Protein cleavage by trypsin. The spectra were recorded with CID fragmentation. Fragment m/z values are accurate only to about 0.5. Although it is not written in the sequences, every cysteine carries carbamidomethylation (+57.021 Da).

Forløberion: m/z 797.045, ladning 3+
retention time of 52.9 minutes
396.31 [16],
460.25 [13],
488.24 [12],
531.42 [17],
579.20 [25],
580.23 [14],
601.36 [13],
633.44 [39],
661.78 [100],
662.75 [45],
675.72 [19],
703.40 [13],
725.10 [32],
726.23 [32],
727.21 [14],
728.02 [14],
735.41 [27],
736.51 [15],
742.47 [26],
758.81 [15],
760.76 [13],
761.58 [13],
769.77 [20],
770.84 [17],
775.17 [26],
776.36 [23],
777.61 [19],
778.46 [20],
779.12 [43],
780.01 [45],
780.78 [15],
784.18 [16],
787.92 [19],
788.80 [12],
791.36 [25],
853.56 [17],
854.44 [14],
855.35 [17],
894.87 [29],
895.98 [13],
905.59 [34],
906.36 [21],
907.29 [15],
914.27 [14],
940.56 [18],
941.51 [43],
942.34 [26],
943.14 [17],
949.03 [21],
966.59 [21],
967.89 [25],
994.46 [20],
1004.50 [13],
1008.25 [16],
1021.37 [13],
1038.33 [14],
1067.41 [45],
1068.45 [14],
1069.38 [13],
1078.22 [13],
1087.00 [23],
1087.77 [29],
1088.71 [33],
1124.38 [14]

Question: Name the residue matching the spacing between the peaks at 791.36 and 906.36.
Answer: Between the peaks lies a gap of 115.00, matching aspartate (D), for which the residue mass is 115.03.

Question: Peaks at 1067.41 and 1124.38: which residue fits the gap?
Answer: The observed gap, 56.97, agrees with the residue mass of glycine (G), 57.02.

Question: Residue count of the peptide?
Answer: Length: 20 residues.

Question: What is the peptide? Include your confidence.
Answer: YRVENLYEGPM[Oxidation]DDPYATAIR
Chance of being right: 0.99

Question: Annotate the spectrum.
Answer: 460.25 -> y4 | 791.36 -> y7 | 396.31 -> y7 2+ | 906.36 -> y8 | 1021.37 -> y9 | 633.44 -> y11 2+ | 661.78 -> y12 2+ | 726.23 -> y13 2+ | 1067.41 -> b8 | 1124.38 -> b9 | 742.47 -> b12 2+ | 907.29 -> y8 M+1 | 1068.45 -> b8 M+1

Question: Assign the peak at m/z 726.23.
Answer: For m/z 726.23, the assignment is y13 2+: the last 13 residues (EGPMDDPYATAIR), charge 2+.

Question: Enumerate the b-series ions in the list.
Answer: b8, b9 and b12.

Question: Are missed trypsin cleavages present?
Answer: The enzyme failed to cut after R2, giving a count of 1.

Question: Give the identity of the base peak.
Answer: That's y12 2+ at m/z 661.78, in other words the last 12 residues (GPMDDPYATAIR), charge 2+.